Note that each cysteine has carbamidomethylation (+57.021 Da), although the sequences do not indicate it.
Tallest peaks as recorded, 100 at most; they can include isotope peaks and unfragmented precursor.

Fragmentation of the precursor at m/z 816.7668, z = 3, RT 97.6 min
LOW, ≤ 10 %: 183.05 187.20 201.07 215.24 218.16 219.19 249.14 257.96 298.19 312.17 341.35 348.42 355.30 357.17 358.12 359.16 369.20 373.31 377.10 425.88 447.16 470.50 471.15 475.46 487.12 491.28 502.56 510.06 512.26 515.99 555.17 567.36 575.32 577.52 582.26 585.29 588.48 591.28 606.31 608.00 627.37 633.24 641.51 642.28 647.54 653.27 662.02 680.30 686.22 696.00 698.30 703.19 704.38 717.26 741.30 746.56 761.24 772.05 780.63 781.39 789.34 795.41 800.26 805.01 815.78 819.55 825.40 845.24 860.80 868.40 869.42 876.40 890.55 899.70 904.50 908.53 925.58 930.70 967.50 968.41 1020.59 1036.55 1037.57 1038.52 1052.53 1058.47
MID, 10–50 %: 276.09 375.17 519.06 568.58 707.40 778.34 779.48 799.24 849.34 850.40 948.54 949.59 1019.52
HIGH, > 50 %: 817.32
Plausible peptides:
1. QFVPLPVSVSVEFAVAATDCIAK, confident
Modified residues: only the fixed ones
Chemical formula: C112H178N26O33S
Monoisotopic mass: 2447.2770 Da
Intensity explained: 27%
Bond coverage: 15 of 22
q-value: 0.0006
From protein: Alpha-2-HS-glycoprotein (AHSG, P12763)
Protein's organism: Bos taurus
Neutral mass: 2447.279 Da
Cleavage: one end was not made by the enzyme
Stretches of unproven order: Q1-F2, P4-L5, P6-V7, S10-V11, E12-F13, C20-I21, A22-K23
What each peak is: {"201.07": "y2-NH3", "218.16": "y2", "276.09": "b2", "357.17": "b3-H2O", "375.17": "b3", "491.28": "y4", "577.52": "b11++", "585.29": "b5", "606.31": "y5", "707.40": "y6", "741.30": "y14++", "778.34": "y7", "781.39": "b7", "849.34": "y8", "850.40": "y8 iso1", "868.40": "b8", "948.54": "y9", "967.50": "b9", "1019.52": "y10", "1020.59": "y10 iso1", "1036.55": "b10-H2O"}

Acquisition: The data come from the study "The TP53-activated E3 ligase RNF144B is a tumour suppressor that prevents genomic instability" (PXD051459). The sample was sourced from Mus musculus. Experimental condition: material: oncogene-expressing (E1A, HRas G12V) mouse embryonic fibroblasts; genotype: control shRNA (Renilla); medium: DMEM with 10% FBS. The proteins had been digested by trypsin. Spectra from Orbitrap Eclipse, fragmentation method HCD. Fragment tolerance: 0.5 m/z.